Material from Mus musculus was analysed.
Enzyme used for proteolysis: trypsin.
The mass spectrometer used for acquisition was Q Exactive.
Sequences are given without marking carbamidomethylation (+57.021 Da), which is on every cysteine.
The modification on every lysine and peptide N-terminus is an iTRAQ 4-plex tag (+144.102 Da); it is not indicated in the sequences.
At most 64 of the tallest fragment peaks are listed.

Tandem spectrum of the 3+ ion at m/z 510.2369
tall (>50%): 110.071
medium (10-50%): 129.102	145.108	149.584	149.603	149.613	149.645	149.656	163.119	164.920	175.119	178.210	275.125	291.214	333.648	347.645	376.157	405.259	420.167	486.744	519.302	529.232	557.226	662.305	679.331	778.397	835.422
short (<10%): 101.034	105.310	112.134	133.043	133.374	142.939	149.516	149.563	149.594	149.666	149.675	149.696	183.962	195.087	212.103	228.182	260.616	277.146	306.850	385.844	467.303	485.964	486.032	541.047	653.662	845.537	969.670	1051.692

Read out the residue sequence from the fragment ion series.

The precursor at m/z 510.2369, charge 3+, has a neutral mass of 1527.689 Da.

y series, read from the C-terminus, starting from water plus a proton (19.018):
y1 291.214: +272.196 = K(+144.10)
y2 405.259: +114.045 = N
y3 519.302: +114.043 = N
y4 679.331: +160.029 = C(+57.02)
y5 778.397: +99.066 = V
y6 835.422: +57.025 = G
Step from the final y ion to the whole peptide (MH+): 693.27 = residues not identified by this step

b ladder, starting at 1.007 for a proton, read from the N-terminus:
b2 420.167: +419.160 = a gap, perhaps C(+57.02) + D, after taking off the terminal +144.10
b3 557.226: +137.059 = H

b 557.226 plus y 835.422 differs from the neutral mass plus two protons by 137.06 = H

Putting the steps together: <gap 419.160>HHGVCNNK. This is not a full sequence.

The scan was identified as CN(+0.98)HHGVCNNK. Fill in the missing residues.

- (+144.10)-C(+57.02)N(+0.98): calculated 419.160, observed 419.160
Whole peptide: calculated 1527.691 Da, measured 1527.689.

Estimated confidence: near certain
Annotated peaks:
- 110.071: imm. H
- 133.043: imm. C(cam)
- 145.108: intact tag
- 195.087: int(HG)
- 275.125: int(HH)
- 277.146: a1
- 291.214: y1
- 347.645: b4^2
- 376.157: b5^2
- 405.259: y2
- 420.167: b2
- 486.744: y7^2
- 519.302: y3
- 529.232: a3
- 557.226: b3
- 662.305: y4-NH3
- 679.331: y4
- 778.397: y5
- 835.422: y6